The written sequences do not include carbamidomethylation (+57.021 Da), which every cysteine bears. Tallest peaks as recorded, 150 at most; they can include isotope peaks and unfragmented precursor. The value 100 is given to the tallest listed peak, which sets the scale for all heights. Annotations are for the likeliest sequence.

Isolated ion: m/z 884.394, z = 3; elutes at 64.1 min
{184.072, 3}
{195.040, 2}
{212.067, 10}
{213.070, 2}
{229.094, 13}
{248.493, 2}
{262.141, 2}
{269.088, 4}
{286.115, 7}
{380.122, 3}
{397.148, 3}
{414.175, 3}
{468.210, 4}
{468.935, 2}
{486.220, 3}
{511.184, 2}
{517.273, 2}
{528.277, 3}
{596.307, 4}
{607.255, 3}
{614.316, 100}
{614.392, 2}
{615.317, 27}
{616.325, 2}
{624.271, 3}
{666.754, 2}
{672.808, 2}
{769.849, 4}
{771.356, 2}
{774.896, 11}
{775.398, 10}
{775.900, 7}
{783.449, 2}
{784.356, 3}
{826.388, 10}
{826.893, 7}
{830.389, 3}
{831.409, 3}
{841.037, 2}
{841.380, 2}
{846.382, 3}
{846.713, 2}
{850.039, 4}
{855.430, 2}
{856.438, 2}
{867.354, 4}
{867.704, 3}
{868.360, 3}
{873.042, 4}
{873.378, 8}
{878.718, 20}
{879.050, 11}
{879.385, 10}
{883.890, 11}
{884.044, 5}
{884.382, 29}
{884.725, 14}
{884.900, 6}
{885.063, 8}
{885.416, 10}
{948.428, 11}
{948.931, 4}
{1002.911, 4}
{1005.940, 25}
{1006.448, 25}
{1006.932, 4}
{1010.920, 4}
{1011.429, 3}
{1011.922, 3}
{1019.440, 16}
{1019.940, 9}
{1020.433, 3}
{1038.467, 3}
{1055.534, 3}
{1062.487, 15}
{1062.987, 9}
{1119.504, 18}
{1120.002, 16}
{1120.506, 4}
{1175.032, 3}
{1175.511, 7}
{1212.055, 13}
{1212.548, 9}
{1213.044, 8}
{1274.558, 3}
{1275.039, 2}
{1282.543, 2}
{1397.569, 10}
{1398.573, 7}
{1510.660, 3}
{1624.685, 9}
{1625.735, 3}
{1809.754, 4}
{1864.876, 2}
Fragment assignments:
212.07: b2-NH3
213.07: b2-NH3 M+1
229.09: b2
262.14: y2
269.09: b3-NH3
286.12: b3
397.15: b4-NH3
414.18: b4
468.21: internal PPSAD
511.18: b5-NH3
517.27: y5
528.28: y10^2+
596.31: y6-H2O
614.32: y6
615.32: y6 M+1
616.33: y6 M+2
624.27: b6-NH3
672.81: y12^2+
769.85: y14^2+
826.39: y15^2+
826.89: y15^2+ M+1
830.39: y8
846.38: y23^3+
846.71: y23^3+ M+1
867.35: b8-H2O
868.36: b8-H2O M+1
878.72: prec-NH3^3+
879.05: prec-NH3^3+ M+1
879.39: prec-NH3^3+ M+2
948.43: y17^2+
948.93: y17^2+ M+1
1005.94: y18^2+
1006.45: y18^2+ M+1
1010.92: b18-NH3^2+
1011.43: b18-NH3^2+ M+1
1011.92: b18-NH3^2+ M+2
1019.44: b18^2+
1019.94: b18^2+ M+1
1020.43: b18^2+ M+2
1055.53: y10
1062.49: y19^2+
1062.99: y19^2+ M+1
1119.50: y20^2+
1120.00: y20^2+ M+1
1120.51: y20^2+ M+2
1175.03: y21-NH3^2+
1212.06: y22^2+
1212.55: y22^2+ M+1
1213.04: y22^2+ M+2
Best hit: NNGQNLDEDLGHCEPKTDPPSADK, probability 99%
Organism: Mus musculus
Observed mass: 2650.160 Da

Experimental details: The sample material stems from Mus musculus. Sample conditions: material: primary hepatocytes; genotype: liver-specific Cluh knockout. Digestion was done with trypsin. Spectra were acquired by HCD fragmentation; the instrument was Q Exactive.